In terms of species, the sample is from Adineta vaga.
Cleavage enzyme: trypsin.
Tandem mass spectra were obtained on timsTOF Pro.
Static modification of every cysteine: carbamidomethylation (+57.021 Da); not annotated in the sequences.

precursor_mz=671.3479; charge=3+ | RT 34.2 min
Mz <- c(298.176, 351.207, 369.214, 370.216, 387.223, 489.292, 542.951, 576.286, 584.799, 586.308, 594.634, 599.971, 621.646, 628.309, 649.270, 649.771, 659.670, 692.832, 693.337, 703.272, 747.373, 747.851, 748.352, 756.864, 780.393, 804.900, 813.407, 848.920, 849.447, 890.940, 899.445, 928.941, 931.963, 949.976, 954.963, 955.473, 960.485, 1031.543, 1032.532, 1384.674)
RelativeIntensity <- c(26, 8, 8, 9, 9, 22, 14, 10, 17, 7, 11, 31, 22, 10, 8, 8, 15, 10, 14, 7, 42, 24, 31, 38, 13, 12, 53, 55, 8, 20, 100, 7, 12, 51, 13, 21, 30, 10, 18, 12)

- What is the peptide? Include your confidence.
  * LTTALQESHANVEEWKR	99%

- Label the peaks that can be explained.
  - y3 +WKR, 489.292
- y5 +EE, 747.373
- y7 +NV, 960.485
- y8 +A, 1031.543
- y9^2 +H, 584.799
- y10^2 +S, 628.309
- y11 +E, 1384.674
- y11^2, 692.832
- y12^2 +Q, 756.864
- y13^2 +L, 813.407
- y14^2 +A, 848.920
- y15^2 +T, 899.445
- y16^2 +T, 949.976
- b4, 387.223
- y9-NH3^2, 576.286
- y12-H2O^2, 747.851
- y12-NH3^2, 748.352
- y13-NH3^2, 804.900
- y15-NH3^2, 890.940
- b3-H2O, 298.176
- b4-H2O, 369.214
- y11^2 iso1, 693.337

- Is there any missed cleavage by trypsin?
  Missed sites: 1, after K16.

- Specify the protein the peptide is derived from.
  WH1 domain-containing protein (EDS130_LOCUS8639, A0A813Y5B1, Adineta ricciae), residues 193 to 209 (not unique: other genes encoding it, 9).

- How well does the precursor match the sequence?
  Theoretical m/z = 671.3447, thus error = +4.8 ppm.

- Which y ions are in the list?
  y3, y5, y7, y8, y9, y10, y11, y12, y13, y14, y15 and y16.